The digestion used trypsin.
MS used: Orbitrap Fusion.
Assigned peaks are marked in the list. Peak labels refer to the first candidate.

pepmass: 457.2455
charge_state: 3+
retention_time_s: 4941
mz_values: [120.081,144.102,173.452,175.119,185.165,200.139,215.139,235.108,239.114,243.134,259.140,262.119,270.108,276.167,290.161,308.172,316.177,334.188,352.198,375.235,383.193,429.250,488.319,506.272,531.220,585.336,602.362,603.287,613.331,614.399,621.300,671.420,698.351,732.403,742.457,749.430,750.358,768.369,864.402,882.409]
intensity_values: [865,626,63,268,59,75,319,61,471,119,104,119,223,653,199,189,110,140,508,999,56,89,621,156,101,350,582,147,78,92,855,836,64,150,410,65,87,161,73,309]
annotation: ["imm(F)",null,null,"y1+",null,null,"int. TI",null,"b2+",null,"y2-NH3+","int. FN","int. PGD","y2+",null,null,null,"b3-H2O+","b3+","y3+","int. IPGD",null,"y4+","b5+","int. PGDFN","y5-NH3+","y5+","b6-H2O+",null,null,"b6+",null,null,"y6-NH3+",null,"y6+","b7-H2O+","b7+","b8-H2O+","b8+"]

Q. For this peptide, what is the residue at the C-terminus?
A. Arginine (R).

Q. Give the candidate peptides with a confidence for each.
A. HTIPGDFNLVTR
Certainty: 99%

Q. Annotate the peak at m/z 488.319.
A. The peak at m/z 488.319 belongs to y4+, i.e. the last 4 residues (LVTR), charge 1+.

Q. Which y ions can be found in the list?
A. y1, y2, y3, y4, y5 and y6.